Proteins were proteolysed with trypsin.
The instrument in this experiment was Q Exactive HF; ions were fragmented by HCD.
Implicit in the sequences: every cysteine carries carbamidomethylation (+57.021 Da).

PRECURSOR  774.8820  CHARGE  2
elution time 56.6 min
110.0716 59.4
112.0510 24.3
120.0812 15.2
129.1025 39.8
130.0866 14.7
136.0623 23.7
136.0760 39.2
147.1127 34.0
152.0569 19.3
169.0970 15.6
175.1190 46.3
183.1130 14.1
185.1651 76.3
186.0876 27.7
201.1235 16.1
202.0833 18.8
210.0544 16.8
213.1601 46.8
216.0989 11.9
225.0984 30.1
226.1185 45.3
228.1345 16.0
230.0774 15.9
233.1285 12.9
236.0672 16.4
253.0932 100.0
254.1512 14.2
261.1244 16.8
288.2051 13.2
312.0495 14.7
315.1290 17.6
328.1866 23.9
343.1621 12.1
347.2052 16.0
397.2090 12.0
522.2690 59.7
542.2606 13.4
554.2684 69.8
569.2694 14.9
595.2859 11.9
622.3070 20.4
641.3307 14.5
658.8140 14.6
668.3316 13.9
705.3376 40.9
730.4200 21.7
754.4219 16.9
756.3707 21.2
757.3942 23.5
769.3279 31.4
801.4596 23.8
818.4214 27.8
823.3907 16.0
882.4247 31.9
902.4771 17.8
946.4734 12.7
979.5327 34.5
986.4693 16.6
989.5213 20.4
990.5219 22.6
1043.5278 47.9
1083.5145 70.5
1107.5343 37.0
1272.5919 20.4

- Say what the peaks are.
  175.1190: y1 +R, 347.2052: y3 +AT, 622.3070: y5 +QM(+15.99), 769.3279: y6 +M(+15.99), 882.4247: y7 +I, 1107.5343: y9 +PQ, 554.2684: y9 2+, 213.1601: b2 +VL, 328.1866: b3 +D, 705.3376: y6-CH4SO, 818.4214: y7-CH4SO, 946.4734: y8-CH4SO, 1043.5278: y9-CH4SO, 522.2690: y9-CH4SO 2+, 185.1651: a2, 343.1621: int LDN

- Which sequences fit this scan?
  VLDNPQIM(+15.99)QM(+15.99)ATR - 0.99

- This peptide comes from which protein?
  26S proteasome non-ATPase regulatory subunit 13 (rpn-9, Q22253, Caenorhabditis elegans), residues 349 to 361.

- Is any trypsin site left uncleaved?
  No site was missed.